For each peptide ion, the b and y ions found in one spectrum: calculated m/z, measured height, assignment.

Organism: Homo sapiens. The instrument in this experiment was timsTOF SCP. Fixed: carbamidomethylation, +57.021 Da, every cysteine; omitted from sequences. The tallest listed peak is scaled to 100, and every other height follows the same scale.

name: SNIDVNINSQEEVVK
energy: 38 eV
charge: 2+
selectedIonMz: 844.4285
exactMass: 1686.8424
moz: [246.181,345.250,430.193,474.292,529.262,603.335,643.305,731.393,756.389,818.425,932.468,957.464,1045.552,1159.595]
rel_int: [57.6,54.2,65.3,38.9,100.0,50.7,45.8,6.2,58.3,71.5,75.0,36.8,58.3,60.4]
annotation: ["y2","y3","b4","y4","b5","y5","b6","y6","b7","y7","y8","b9","y9","y10"]

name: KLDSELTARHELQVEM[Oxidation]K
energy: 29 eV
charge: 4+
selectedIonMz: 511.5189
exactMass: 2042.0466
moz: [294.148,423.191,444.245,522.259,573.288,576.312,628.824,640.833,650.318,679.348,686.372,697.375,735.890,761.405,763.402,800.412,858.457]
rel_int: [50.9,50.9,55.9,59.0,68.3,73.3,65.2,87.6,53.4,55.9,42.2,55.9,100.0,82.0,26.7,67.1,5.6]
annotation: ["y2","y3","b4","y4","b5","b10++","y10++","b11++","y5","y11++","b6","b12++","y12++","b13++","y6","y13++","b8"]

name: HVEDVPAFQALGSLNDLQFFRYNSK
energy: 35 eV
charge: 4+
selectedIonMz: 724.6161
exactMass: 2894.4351
moz: [374.685,448.219,481.204,512.248,545.277,547.767,580.273,659.333,667.352,677.325,716.354,748.362,772.896,814.421,816.412,844.923,895.431,901.465,936.984,1023.489,1089.548]
rel_int: [100.0,61.6,47.5,59.9,59.3,68.4,63.8,78.5,55.4,55.9,42.9,66.1,37.3,34.5,69.5,55.4,32.8,36.2,64.4,39.0,47.5]
annotation: ["b7++","b8++","b4","b9++","y8++","b10++","b5","y10++","y5","b6","y11++","b7","y12++","y6","y13++","y14++","b8","y15++","y16++","b9","y8"]

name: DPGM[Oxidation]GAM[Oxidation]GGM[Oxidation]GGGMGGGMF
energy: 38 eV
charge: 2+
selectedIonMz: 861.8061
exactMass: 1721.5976
moz: [297.127,411.170,468.191,545.202,599.232,656.253,692.238,749.259,806.281,1124.380,1312.443]
rel_int: [34.2,53.6,45.8,100.0,36.1,27.7,53.6,51.6,67.1,28.4,27.7]
annotation: ["y2","y4","y5","b6","y6","y7","b7","b8","b9","b13","b15"]

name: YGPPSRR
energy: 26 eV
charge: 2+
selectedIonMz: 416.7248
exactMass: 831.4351
moz: [221.092,318.145,331.220,415.198,418.252,515.305,612.358,658.331,669.379]
rel_int: [22.1,16.6,16.2,27.6,40.3,100.0,34.6,15.9,44.0]
annotation: ["b2","b3","y2","b4","y3","y4","y5","b6","y6"]

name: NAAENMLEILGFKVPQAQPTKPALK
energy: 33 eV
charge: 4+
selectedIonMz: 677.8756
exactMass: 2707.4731
moz: [377.745,386.167,428.287,556.382,589.848,631.250,703.430,744.334,754.482,776.964,805.475,862.017,873.377,882.541,918.559,953.578,983.080,1039.622]
rel_int: [100.0,52.0,65.1,49.6,75.2,45.0,50.4,24.0,62.8,83.7,53.5,67.4,58.9,38.8,97.7,7.0,80.6,39.5]
annotation: ["y7++","b4","y4","y5","y11++","b6","y13++","b7","y7","y14++","y15++","y16++","b8","y8","y17++","y9","y18++","y19++"]

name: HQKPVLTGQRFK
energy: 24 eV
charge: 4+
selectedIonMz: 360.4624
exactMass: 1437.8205
moz: [266.125,294.181,318.185,368.709,394.220,450.282,474.785,491.272,578.341,590.341,635.362,736.410,849.494,1045.615]
rel_int: [71.7,57.9,66.2,51.7,100.0,68.9,77.2,73.8,73.1,64.8,49.0,34.5,64.2,44.1]
annotation: ["b2","y2","y5++","y6++","b3","y3","y8++","b4","y4","b5","y5","y6","y7","y9"]

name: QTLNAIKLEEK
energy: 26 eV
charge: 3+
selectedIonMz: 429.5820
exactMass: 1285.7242
moz: [276.155,323.692,343.198,380.234,405.198,415.753,472.774,506.295,518.282,528.278,529.316,570.817,579.840,641.362,646.377,759.461,769.457,830.498,944.541]
rel_int: [24.1,50.7,15.2,37.4,24.1,47.0,76.7,29.6,100.0,25.2,43.7,44.8,25.6,9.6,84.4,18.2,25.9,34.8,28.9]
annotation: ["y2","y5++","b3","y6++","y3","y7++","y8++","b9++","y4","b5","y9++","b10++","y10++","b6","y5","y6","b7","y7","y8"]

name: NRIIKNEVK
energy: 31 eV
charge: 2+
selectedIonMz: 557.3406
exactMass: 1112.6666
moz: [246.181,271.151,375.224,489.267,497.319,617.362,625.414,739.457,868.500,967.568]
rel_int: [75.9,63.9,45.9,83.4,13.5,7.5,66.2,39.1,100.0,64.6]
annotation: ["y2","b2","y3","y4","b4","y5","b5","b6","b7","b8"]

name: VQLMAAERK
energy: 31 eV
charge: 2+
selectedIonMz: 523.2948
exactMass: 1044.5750
moz: [303.214,341.218,432.257,503.294,574.331,705.371,818.455]
rel_int: [100.0,66.2,50.0,63.9,66.2,99.2,39.2]
annotation: ["y2","b3","y3","y4","y5","y6","y7"]

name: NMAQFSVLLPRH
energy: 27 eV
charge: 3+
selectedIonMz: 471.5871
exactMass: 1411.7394
moz: [312.178,409.231,522.315,548.817,592.255,635.399,679.287,734.467,778.355,821.499,968.568]
rel_int: [64.3,100.0,82.4,56.1,55.5,70.9,62.1,11.5,17.6,41.2,33.0]
annotation: ["y2","y3","y4","y9++","b5","y5","b6","y6","b7","y7","y8"]

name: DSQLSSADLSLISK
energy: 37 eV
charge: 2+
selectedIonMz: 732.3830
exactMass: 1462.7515
moz: [331.125,444.209,660.429,775.456,846.493,933.525,1020.557]
rel_int: [55.4,49.6,44.6,61.1,100.0,63.6,33.1]
annotation: ["b3","b4","y6","y7","y8","y9","y10"]

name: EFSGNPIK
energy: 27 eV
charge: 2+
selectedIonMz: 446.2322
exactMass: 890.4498
moz: [260.197,277.118,357.250,471.293,528.314,535.215,615.346,632.267,745.352,762.414]
rel_int: [18.5,13.7,44.4,17.5,35.1,18.5,100.0,22.7,11.4,16.1]
annotation: ["y2","b2","y3","y4","y5","b5","y6","b6","b7","y7"]

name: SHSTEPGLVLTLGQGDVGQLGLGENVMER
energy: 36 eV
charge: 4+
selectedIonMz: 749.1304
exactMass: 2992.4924
moz: [405.193,435.202,454.727,502.745,511.269,534.270,542.221,559.287,561.793,618.335,646.846,648.313,651.827,696.295,739.386,777.356,809.379,834.377,851.415,879.926,908.447,938.974,1004.483,1021.531]
rel_int: [86.0,60.5,80.9,11.5,56.7,51.6,43.9,52.2,59.2,44.6,100.0,22.3,38.2,47.1,70.7,39.5,66.3,75.1,70.1,42.0,57.3,96.2,57.3,35.7]
annotation: ["b8++","y3","b9++","y9++","b10++","y4","b5","y10++","b11++","b12++","b13++","y5","y12++","b7","b15++","y6","b8","y7","y16++","y17++","b9","b19++","y9","b10"]